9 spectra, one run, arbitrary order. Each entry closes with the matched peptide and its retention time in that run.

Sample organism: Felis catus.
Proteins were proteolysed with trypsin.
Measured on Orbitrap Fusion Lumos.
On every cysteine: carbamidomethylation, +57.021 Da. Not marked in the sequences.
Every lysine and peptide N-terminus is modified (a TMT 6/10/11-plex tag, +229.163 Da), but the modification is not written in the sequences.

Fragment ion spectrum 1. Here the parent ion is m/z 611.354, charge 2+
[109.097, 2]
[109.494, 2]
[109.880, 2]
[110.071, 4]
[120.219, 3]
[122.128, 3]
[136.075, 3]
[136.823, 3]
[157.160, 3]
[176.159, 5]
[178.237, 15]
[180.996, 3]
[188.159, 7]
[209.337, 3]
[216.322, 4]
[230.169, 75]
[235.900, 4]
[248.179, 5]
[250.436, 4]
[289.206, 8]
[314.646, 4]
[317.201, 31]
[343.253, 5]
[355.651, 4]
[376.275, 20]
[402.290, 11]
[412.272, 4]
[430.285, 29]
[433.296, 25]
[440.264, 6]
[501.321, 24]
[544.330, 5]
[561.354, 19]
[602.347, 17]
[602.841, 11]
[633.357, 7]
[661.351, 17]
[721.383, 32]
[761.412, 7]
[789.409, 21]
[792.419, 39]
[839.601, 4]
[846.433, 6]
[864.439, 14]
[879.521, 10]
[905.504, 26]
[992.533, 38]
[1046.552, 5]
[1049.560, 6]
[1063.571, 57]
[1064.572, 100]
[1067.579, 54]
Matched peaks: 376.275 = y1 +K; 433.296 = y2 +G; 561.354 = y3 +Q; 721.383 = y4 +C; 792.419 = y5 +A; 905.504 = y6 +L; 317.201 = b1 +S; 430.285 = b2 +L; 501.321 = b3 +A; 661.351 = b4 +C; 789.409 = b5 +Q; 846.433 = b6 +G; 544.330 = y3-NH3; 412.272 = b2-H2O; 289.206 = a1; 402.290 = a2; 633.357 = a4; 761.412 = a5; 602.347 = parent-H2O 2+; 602.841 = parent-NH3 2+; 230.169 = whole tag
Proposed sequence: SLACQGK (prob. 0.99)
Recorded at 27.9 min

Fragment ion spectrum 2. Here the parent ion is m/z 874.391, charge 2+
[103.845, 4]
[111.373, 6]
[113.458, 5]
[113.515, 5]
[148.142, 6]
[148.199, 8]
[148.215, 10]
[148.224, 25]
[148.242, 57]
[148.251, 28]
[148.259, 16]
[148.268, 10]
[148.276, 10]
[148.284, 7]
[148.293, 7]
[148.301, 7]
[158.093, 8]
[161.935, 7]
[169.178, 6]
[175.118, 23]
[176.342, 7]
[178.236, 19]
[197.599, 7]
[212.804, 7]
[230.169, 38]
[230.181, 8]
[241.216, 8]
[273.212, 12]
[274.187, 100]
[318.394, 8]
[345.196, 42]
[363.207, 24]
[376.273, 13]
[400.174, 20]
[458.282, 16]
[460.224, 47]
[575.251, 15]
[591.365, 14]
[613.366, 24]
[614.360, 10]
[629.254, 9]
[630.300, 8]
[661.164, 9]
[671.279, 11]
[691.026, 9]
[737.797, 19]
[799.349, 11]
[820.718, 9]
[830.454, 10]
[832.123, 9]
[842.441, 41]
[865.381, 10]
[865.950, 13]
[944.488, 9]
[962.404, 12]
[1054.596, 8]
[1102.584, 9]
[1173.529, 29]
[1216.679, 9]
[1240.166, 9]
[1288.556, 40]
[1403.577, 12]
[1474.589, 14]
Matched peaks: 175.118 = y1 +R; 274.187 = y2 +V; 1173.529 = y9; 1288.556 = y10 +D; 1403.577 = y11 +N[Deamidated]; 345.196 = b1 +D; 460.224 = b2 +N[Deamidated]; 575.251 = b3 +D; 962.404 = b6 +SHY; 1474.589 = b10; 737.797 = b10 2+; 158.093 = y1-NH3; 671.279 = b9-H2O 2+; 865.381 = parent-H2O 2+; 230.169 = whole tag
Proposed sequence: DN[Deamidated]DSHYYFSDVR (prob. 0.99)
Recorded at 62.9 min

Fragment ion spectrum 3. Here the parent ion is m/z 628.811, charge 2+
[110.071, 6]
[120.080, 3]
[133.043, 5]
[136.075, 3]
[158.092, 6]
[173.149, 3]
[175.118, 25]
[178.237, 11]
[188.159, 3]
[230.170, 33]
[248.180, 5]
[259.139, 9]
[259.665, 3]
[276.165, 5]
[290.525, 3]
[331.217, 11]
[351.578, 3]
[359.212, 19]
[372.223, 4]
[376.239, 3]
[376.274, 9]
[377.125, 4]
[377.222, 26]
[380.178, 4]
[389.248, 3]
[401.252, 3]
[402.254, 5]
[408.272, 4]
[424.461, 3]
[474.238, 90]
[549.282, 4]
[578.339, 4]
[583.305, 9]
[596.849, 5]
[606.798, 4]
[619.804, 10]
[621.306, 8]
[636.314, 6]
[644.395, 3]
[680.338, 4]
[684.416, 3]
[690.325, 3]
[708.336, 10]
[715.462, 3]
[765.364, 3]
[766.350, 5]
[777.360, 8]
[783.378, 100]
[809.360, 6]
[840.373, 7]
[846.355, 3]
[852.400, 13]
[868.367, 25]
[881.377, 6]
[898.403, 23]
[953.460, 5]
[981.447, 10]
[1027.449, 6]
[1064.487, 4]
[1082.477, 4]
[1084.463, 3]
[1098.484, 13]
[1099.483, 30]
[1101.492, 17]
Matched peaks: 175.118 = y1 +R; 276.165 = y2 +T; 389.248 = y3 +L; 549.282 = y4 +C; 636.314 = y5 +S; 783.378 = y6 +F; 898.403 = y7 +N[Deamidated]; 359.212 = b1 +E; 474.238 = b2 +N[Deamidated]; 621.306 = b3 +F; 708.336 = b4 +S; 868.367 = b5 +C; 981.447 = b6 +L; 158.092 = y1-NH3; 259.139 = y2-NH3; 372.223 = y3-NH3; 765.364 = y6-H2O; 766.350 = y6-NH3; 881.377 = y7-NH3; 690.325 = b4-H2O; 1064.487 = b7-H2O; 331.217 = a1; 680.338 = a4; 840.373 = a5; 953.460 = a6; 619.804 = parent-H2O 2+; 120.080 = immonium F; 133.043 = immonium C(cam); 230.170 = whole tag
Proposed sequence: EN[Deamidated]FSCLTR (prob. 0.99)
Recorded at 84.1 min

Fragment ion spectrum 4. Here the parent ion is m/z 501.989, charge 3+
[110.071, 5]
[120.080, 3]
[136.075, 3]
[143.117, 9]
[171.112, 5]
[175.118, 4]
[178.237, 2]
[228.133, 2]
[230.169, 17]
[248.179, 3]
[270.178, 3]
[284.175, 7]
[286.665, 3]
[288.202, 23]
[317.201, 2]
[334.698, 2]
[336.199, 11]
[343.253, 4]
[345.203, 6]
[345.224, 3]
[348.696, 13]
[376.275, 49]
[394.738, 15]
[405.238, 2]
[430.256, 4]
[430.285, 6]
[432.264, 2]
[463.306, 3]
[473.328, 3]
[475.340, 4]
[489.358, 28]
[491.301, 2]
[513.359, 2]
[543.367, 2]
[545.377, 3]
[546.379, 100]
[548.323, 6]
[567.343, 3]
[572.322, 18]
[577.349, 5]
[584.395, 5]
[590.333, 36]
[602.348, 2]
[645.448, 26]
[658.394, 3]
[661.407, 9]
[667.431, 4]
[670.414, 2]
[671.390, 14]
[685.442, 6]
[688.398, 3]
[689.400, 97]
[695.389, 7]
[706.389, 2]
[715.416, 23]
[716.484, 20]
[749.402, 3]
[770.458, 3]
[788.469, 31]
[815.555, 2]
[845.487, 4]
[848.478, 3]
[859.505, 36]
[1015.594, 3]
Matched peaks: 376.275 = y1 +K; 489.358 = y2 +L; 546.379 = y3 +G; 645.448 = y4 +V; 716.484 = y5 +A; 815.555 = y6 +V; 432.264 = b2 +TT; 590.333 = b4 +AS; 689.400 = b5 +V; 788.469 = b6 +V; 859.505 = b7 +A; 1015.594 = b9 +VG; 572.322 = b4-H2O; 671.390 = b5-H2O; 770.458 = b6-H2O; 661.407 = a5; 143.117 = int(VA-CO); 171.112 = int(VA); 228.133 = int(AVG); 270.178 = int(VVA); 230.169 = whole tag
Proposed sequence: TTASVVAVGLK (prob. 0.99)
Recorded at 94.8 min

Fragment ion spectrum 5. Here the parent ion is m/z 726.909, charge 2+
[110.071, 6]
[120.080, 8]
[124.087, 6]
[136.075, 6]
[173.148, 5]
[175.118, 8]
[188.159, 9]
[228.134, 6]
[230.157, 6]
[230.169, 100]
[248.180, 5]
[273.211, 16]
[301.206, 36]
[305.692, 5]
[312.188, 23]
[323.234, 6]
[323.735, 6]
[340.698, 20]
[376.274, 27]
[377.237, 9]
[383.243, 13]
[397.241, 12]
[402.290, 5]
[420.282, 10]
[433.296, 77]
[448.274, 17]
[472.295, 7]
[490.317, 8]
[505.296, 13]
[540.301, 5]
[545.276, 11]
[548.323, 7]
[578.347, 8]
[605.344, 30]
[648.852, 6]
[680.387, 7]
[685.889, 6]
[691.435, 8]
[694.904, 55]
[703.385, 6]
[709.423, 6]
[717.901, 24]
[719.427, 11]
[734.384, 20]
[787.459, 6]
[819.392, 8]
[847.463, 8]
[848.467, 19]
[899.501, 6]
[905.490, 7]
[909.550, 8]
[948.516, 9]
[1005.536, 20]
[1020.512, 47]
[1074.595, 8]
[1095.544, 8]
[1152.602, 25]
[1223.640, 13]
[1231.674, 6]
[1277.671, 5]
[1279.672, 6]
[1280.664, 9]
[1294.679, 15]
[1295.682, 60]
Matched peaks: 376.274 = y1 +K; 433.296 = y2 +G; 548.323 = y3 +D; 605.344 = y4 +G; 734.384 = y5 +E; 847.463 = y6 +L; 948.516 = y7 +T; 1005.536 = y8 +G; 1152.602 = y9 +F; 301.206 = b1 +A; 448.274 = b2 +F; 505.296 = b3 +G; 719.427 = b5 +TL; 848.467 = b6 +E; 905.490 = b7 +G; 1020.512 = b8 +D; 273.211 = a1; 420.282 = a2; 691.435 = a5; 717.901 = parent-H2O 2+; 120.080 = immonium F; 230.169 = whole tag
Proposed sequence: AFGTLEGDGK (prob. 0.99)
Recorded at 76.9 min

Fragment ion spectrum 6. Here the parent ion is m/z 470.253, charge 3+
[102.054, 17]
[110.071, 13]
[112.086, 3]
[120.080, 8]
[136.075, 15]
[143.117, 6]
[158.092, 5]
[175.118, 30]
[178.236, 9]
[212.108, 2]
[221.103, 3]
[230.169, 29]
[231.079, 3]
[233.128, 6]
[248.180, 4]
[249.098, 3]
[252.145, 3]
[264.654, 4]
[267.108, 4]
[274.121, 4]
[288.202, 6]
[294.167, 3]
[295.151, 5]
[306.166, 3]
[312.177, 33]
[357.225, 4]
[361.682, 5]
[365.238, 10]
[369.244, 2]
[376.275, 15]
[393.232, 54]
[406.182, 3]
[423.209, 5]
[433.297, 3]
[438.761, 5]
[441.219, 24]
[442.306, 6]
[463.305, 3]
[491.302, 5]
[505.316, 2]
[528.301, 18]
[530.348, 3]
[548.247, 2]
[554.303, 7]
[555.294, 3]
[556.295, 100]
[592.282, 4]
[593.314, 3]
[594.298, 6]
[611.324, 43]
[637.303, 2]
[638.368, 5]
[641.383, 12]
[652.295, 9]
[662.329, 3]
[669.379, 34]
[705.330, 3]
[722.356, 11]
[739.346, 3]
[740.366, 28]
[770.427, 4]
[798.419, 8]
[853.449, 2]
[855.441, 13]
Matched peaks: 175.118 = y1 +R; 312.177 = y2 +H; 441.219 = y3 +E; 554.303 = y4 +I; 611.324 = y5 +G; 306.166 = y5 2+; 740.366 = y6 +E; 853.449 = y7 +I; 393.232 = b1 +Y; 556.295 = b2 +Y; 669.379 = b3 +I; 798.419 = b4 +E; 855.441 = b5 +G; 158.092 = y1-NH3; 294.167 = y2-H2O; 295.151 = y2-NH3; 423.209 = y3-H2O; 212.108 = y3-H2O 2+; 593.314 = y5-H2O; 594.298 = y5-NH3; 722.356 = y6-H2O; 361.682 = y6-H2O 2+; 365.238 = a1; 528.301 = a2; 641.383 = a3; 770.427 = a4; 249.098 = int(EH-H2O); 267.108 = int(EH); 102.054 = immonium E; 110.071 = immonium H; 112.086 = immonium R-NH3; 136.075 = immonium Y; 230.169 = whole tag
Proposed sequence: YYIEGIEHR (prob. 0.99)
Recorded at 50.0 min

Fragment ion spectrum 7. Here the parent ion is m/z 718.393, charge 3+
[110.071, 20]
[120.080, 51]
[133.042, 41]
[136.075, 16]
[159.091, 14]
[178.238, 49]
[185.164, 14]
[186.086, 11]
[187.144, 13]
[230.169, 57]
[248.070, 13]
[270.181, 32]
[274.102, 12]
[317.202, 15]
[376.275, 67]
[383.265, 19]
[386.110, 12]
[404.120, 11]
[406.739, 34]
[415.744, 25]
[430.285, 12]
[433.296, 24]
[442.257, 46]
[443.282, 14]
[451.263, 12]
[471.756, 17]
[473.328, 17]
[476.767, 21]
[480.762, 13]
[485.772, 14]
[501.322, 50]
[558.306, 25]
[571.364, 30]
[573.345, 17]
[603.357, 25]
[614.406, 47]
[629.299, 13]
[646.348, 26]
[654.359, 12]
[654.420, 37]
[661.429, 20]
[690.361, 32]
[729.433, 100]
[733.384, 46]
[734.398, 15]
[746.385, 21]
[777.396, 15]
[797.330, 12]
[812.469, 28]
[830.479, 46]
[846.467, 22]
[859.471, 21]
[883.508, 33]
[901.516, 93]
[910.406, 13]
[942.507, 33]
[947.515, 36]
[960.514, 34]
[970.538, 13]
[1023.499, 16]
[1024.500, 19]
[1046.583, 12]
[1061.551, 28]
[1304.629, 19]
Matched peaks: 646.348 = y6; 733.384 = y7 +S; 846.467 = y8 +L; 947.515 = y9 +T; 1046.583 = y10 +V; 443.282 = b2 +NV; 558.306 = b3 +N[Deamidated]; 746.385 = b5 +ST; 859.471 = b6 +L; 960.514 = b7 +T; 942.507 = b7-H2O; 120.080 = immonium F; 230.169 = whole tag
Proposed sequence: NVN[Deamidated]STLTFVTLSGELTAR (prob. 0.90); alternatively N[Deamidated]VNSTLTFVTLSGELTAR (prob. 0.05)
Same sequence; the site is what is uncertain.
Recorded at 153.4 min

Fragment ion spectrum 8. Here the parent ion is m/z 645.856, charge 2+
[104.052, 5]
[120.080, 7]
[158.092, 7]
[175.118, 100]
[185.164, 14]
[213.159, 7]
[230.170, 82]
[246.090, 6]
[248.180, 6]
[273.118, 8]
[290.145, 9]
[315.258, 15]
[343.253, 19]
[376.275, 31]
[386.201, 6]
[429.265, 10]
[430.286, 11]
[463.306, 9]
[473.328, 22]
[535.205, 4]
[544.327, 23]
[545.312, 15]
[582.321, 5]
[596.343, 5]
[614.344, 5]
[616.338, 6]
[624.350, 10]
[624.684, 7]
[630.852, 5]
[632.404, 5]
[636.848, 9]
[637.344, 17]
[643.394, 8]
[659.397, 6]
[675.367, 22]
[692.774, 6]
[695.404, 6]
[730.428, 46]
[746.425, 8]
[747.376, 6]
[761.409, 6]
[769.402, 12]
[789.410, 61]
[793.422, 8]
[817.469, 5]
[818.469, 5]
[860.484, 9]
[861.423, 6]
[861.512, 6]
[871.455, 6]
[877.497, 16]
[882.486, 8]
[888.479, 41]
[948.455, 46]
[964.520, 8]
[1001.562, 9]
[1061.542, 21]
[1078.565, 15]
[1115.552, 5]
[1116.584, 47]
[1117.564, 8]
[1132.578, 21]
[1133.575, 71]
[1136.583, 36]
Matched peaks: 175.118 = y1 +R; 290.145 = y2 +D; 616.338 = y5 +NVI; 747.376 = y6 +M; 861.423 = y7 +N; 948.455 = y8 +S; 343.253 = b1 +L; 430.286 = b2 +S; 544.327 = b3 +N; 675.367 = b4 +M; 789.410 = b5 +N; 888.479 = b6 +V; 1001.562 = b7 +I; 1116.584 = b8 +D; 158.092 = y1-NH3; 273.118 = y2-NH3; 386.201 = y3-NH3; 871.455 = b6-NH3; 315.258 = a1; 860.484 = a6; 636.848 = parent-H2O 2+; 637.344 = parent-NH3 2+; 185.164 = int(VI-CO); 213.159 = int(VI); 246.090 = int(NM); 104.052 = immonium M; 230.170 = whole tag
Proposed sequence: LSNMNVIDR (prob. 0.99)
Recorded at 74.2 min

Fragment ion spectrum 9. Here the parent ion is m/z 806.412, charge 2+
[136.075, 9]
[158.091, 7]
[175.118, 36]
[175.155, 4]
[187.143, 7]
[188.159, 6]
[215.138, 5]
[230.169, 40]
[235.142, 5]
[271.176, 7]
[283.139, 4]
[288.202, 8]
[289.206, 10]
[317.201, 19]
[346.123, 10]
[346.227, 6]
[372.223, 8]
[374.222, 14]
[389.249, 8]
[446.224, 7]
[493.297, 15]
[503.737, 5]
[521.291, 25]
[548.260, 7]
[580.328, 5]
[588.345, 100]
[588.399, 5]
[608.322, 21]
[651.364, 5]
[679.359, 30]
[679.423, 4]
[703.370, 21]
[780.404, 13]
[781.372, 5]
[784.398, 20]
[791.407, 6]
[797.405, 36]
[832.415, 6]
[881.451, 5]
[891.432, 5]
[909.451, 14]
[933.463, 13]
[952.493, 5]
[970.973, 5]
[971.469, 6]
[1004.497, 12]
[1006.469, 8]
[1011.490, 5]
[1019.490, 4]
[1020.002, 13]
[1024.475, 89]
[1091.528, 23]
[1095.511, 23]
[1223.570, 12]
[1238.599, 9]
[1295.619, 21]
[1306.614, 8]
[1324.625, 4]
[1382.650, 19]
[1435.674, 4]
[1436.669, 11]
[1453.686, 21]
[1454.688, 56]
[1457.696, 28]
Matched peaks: 175.118 = y1 +R; 288.202 = y2 +L; 389.249 = y3 +T; 588.345 = y5 +AQ; 703.370 = y6 +D; 832.415 = y7 +E; 933.463 = y8 +T; 1004.497 = y9 +A; 1091.528 = y10 +S; 1238.599 = y11 +F; 1295.619 = y12 +G; 317.201 = b1 +S; 374.222 = b2 +G; 521.291 = b3 +F; 608.322 = b4 +S; 679.359 = b5 +A; 780.404 = b6 +T; 909.451 = b7 +E; 1024.475 = b8 +D; 1095.511 = b9 +A; 1223.570 = b10 +Q; 1324.625 = b11 +T; 158.091 = y1-NH3; 271.176 = y2-NH3; 372.223 = y3-NH3; 891.432 = b7-H2O; 1006.469 = b8-H2O; 1306.614 = b11-H2O; 289.206 = a1; 346.227 = a2; 493.297 = a3; 580.328 = a4; 651.364 = a5; 881.451 = a7; 797.405 = parent-H2O 2+; 187.143 = int(TL-CO); 215.138 = int(TL); 346.123 = int(TED); 230.169 = whole tag
Proposed sequence: SGFSATEDAQTLR (prob. 0.99)
Recorded at 49.7 min